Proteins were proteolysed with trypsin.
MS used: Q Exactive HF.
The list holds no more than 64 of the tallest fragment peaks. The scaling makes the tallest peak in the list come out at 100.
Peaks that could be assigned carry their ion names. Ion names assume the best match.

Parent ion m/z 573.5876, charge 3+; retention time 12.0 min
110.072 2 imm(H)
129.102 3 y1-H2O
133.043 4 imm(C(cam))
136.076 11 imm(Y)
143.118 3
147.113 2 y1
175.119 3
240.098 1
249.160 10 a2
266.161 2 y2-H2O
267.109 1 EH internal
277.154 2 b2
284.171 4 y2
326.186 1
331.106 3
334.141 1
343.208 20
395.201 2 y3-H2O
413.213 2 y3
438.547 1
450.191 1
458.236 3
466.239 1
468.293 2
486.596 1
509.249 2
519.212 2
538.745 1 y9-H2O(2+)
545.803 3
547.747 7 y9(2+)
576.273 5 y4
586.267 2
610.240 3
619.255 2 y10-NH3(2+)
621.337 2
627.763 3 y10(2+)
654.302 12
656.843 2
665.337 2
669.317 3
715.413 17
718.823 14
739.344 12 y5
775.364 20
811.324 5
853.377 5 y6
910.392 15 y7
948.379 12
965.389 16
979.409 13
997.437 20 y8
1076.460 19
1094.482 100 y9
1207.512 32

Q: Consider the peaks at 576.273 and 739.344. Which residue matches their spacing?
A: Subtraction gives 163.071, which matches the residue mass of tyrosine (Y) (163.063).

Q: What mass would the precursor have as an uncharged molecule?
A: Evaluating 3 × (m/z − 1.00728) gives 1717.741 Da.

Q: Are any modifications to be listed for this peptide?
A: Yes, as follows: carbamidomethylation on C5.

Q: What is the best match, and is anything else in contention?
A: LYSTC(+57.02)PSGNYYEHK
Confidence: very high, 99%

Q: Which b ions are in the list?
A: b2.

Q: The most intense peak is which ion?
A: m/z 1094.482 corresponds to y9, i.e. the last 9 residues (PSGNYYEHK), charge 1+.

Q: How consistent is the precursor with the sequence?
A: Expected m/z 573.5875; deviation +0.2 ppm.

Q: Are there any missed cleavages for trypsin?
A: No site was missed.